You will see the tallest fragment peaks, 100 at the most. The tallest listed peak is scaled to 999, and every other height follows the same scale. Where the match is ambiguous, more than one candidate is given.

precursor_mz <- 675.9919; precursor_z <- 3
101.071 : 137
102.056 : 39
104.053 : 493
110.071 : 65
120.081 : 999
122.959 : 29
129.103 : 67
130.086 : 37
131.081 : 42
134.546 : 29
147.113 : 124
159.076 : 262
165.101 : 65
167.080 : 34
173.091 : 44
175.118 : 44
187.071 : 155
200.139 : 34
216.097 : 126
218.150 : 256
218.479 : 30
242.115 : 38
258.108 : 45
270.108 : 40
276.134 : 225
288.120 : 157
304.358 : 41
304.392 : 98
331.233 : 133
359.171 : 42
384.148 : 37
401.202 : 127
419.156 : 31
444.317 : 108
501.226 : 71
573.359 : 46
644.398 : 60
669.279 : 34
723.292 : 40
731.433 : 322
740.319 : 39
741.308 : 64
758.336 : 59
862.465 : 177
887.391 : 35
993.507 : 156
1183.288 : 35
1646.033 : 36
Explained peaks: 147.11: y1 +K, 218.15: y2 +A, 331.23: y3 +I, 444.32: y4 +L, 573.36: y5 +E, 644.40: y6 +A, 731.43: y7 +S, 862.47: y8 +M, 993.51: y9 +M, 187.07: b2 +DA, 288.12: b3 +T, 501.23: b5 +NV, 758.34: b8 +EGA, 129.10: y1-H2O, 130.09: y1-NH3, 200.14: y2-H2O, 270.11: b3-H2O, 384.15: b4-H2O, 669.28: b7-H2O, 740.32: b8-H2O, 741.31: b8-NH3, 887.39: b9-H2O, 159.08: a2, 173.09: internal AT, 216.10: internal TN, 258.11: internal EGA, 276.13: internal FQ, 401.20: internal SAEL, 419.16: internal MSAE, 101.07: Q immonium, 102.06: E immonium, 104.05: M immonium, 120.08: F immonium
ID: DATNVEGAFQMMSAELIAK (0.99)
Mods: none
Calculated mass: 2024.9547 Da
Bonds covered: 13 of 18
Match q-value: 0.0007
Source protein: Ras-related protein Rab-1A (PCOR1329_LOCUS18079, A0ABN9R7T8)
Position in protein: 105-123
Measured neutral mass: 2024.954 Da
Residues whose order the peaks leave open: D1-A2, N4-V5, E6-A8, F9-Q10

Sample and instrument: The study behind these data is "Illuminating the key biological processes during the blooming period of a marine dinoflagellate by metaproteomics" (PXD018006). The sample was obtained from Prorocentrum donghaiense. Sample details: material: cells (field phytoplankton); setting: coastal sea, dinoflagellate bloom area; extract: tryptic peptides, high-pH reversed-phase fraction. enzyme=trypsin. Fragmentation by HCD; spectra measured on Q Exactive HF.